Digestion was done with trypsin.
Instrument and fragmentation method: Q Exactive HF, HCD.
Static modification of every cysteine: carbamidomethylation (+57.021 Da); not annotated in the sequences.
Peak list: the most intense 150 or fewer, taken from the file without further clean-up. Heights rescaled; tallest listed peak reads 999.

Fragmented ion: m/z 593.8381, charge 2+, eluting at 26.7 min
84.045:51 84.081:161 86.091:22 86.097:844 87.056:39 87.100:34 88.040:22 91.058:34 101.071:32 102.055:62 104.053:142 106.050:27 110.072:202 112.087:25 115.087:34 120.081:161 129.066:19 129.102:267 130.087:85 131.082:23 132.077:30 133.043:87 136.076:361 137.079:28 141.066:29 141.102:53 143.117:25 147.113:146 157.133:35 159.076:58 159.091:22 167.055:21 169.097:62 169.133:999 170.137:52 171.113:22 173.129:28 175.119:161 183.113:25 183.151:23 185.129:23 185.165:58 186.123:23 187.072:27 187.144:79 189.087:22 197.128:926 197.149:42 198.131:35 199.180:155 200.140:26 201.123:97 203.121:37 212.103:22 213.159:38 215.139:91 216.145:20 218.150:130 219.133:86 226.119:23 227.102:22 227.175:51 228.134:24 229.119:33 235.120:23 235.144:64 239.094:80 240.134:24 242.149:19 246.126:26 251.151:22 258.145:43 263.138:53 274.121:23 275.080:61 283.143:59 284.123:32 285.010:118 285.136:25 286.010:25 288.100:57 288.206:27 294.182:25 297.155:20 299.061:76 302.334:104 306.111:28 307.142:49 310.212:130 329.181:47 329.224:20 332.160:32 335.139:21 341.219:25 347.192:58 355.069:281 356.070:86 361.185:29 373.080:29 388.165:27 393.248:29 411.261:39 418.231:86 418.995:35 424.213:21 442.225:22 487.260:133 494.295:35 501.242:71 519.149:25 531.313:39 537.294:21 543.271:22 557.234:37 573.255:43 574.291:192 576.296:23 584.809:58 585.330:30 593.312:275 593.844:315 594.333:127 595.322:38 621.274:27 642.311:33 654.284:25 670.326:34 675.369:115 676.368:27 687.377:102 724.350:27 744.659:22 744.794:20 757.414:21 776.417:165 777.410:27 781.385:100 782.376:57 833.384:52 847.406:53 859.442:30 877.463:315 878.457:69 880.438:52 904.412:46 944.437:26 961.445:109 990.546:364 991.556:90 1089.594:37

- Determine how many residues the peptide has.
  The peptide is 12 residues long.

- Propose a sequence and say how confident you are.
  PVITTGSIAEAK
Confidence: 99%

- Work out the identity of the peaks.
  * 84.045 = imm(E-H2O)
* 84.081 = imm(K-NH3)
* 86.097 = imm(L/I)
* 87.100 = imm(L/I) isotope
* 102.055 = imm(E)
* 129.102 = y1-H2O
* 130.087 = y1-NH3
* 131.082 = int TG-CO
* 141.066 = int TG-H2O
* 147.113 = y1
* 157.133 = int IA-CO
* 159.076 = int TG
* 169.133 = a2
* 170.137 = a2 isotope
* 185.129 = int IA
* 185.165 = int VI-CO
* 187.144 = int IT-CO
* 197.128 = b2
* 198.131 = b2 isotope
* 200.140 = y2-H2O
* 201.123 = y2-NH3
* 213.159 = int VI
* 215.139 = int IT
* 216.145 = int IT isotope
* 218.150 = y2
* 240.134 = int GSI-H2O
* 258.145 = int GSI
* 310.212 = b3
* 329.181 = y3-H2O
* 347.192 = y3
* 393.248 = b4-H2O
* 411.261 = b4
* 418.231 = y4
* 487.260 = y10-NH3++
* 494.295 = b5-H2O
* 531.313 = y5
* 585.330 = prec-NH3++
* 675.369 = y7
* 676.368 = y7 isotope
* 776.417 = y8
* 877.463 = y9
* 990.546 = y10
* 991.556 = y10 isotope

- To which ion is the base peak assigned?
  That's a2 at m/z 169.133, in other words the first 2 residues (PV), charge 1+, minus CO.

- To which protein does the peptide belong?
  60S ribosomal protein L13 (QR46_2621, A0A132NTI3), residues 191 to 202.